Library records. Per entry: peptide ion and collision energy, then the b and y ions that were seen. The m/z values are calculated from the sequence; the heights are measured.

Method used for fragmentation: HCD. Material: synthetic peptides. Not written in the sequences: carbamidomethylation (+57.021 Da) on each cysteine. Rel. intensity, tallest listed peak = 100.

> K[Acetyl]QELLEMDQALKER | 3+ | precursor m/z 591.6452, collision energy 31
175.119[21] (y1)
273.174[2] (y4^2)
299.171[54] (b2)
304.162[18] (y2)
372.722[8] (y6^2)
428.214[31] (b3)
430.235[8] (y7^2)
432.257[31] (y3)
495.755[27] (y8^2)
541.298[21] (b4)
545.341[33] (y4)
560.277[39] (y9^2)
616.378[46] (y5)
616.819[68] (y10^2)
654.382[9] (b5)
673.361[36] (y11^2)
737.882[100] (y12^2)
744.436[36] (y6)
783.425[19] (b6)
801.911[22] (y13^2)
859.463[44] (y7)
990.504[37] (y8)
1119.546[47] (y9)
1232.630[17] (y10)

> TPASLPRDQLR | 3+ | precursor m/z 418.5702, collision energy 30
175.119[8] (y1)
199.108[4] (b2)
392.725[7] (y6^2)
416.262[6] (y3)
449.267[4] (y7^2)
492.783[47] (y8^2)
528.301[100] (y9^2)
531.289[2] (y4)
576.828[32] (y10^2)

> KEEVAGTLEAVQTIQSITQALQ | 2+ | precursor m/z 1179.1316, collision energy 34
147.076[100] (y1)
258.145[12] (b2)
260.160[70] (y2)
331.198[23] (y3)
387.187[16] (b3)
459.256[19] (y4)
486.256[31] (b4)
557.293[37] (b5)
560.304[23] (y5)
564.301[12] (b11^2)
614.314[20] (b6)
628.330[9] (b12^2)
673.388[5] (y6)
678.854[35] (b13^2)
715.362[33] (b7)
735.396[9] (b14^2)
760.420[4] (y7)
799.425[6] (b15^2)
828.446[41] (b8)
842.941[16] (b16^2)
888.479[7] (y8)
899.483[12] (b17^2)
950.007[8] (b18^2)
957.489[45] (b9)
1028.526[57] (b10)
1049.555[23] (b20^2)
1127.594[77] (b11)
1255.653[31] (b12)
1356.701[15] (b13)
1469.785[14] (b14)

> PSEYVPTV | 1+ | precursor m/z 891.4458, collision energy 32
185.092[15] (b2)
219.134[3] (y2)
314.135[51] (b3)
316.187[31] (y3)
415.255[5] (y4)
477.198[100] (b4)
576.266[27] (b5)